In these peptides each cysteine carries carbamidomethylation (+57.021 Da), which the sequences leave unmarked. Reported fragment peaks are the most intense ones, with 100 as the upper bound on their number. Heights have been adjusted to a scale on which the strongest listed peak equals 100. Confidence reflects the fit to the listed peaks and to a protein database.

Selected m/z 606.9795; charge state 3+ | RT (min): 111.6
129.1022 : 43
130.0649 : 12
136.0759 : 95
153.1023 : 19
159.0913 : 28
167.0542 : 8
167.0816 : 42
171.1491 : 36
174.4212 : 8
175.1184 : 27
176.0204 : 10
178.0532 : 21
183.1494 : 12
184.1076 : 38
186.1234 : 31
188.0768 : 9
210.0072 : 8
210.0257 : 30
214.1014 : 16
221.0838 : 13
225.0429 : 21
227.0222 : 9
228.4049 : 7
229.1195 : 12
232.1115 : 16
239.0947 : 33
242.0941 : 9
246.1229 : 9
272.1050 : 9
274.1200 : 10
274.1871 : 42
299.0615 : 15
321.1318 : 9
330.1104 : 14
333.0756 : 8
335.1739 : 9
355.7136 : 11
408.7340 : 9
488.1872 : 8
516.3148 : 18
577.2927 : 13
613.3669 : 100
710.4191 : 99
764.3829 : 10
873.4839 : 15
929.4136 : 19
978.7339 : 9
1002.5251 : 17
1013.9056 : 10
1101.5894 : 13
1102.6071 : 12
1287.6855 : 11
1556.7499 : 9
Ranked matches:
#1 QMSWGKVEYPPIEVR, probability 99%
Formula: C83H127N21O23S
Calculated mass: 1817.9134 Da
Mass error: +1.8 ppm
Share of listed intensity explained: 52%
Bond coverage: 8 of 14
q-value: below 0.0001
Order taken from the database: Q1-K6, I12-E13
Peak identities: 136.0759 is imm(Y), 159.0913 is imm(W), 175.1184 is y1, 186.1234 is internal GK, 229.1195 is internal VE, 232.1115 is a2, 242.0941 is b2-H2O, 246.1229 is internal SW-CO, 274.1200 is internal SW, 274.1871 is y2, 330.1104 is b3-NH3, 355.7136 is y6++, 516.3148 is y4, 613.3669 is y5, 710.4191 is y6, 873.4839 is y7, 929.4136 is b8-NH3, 1002.5251 is y8, 1101.5894 is y9

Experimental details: The study's record names Leishmania tarentolae and Trypanosoma cruzi cruzi. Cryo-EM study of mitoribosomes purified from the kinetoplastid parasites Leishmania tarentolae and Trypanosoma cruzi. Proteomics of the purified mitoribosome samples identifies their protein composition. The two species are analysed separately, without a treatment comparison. Protease for the digest: trypsin. Data were collected on Q Exactive.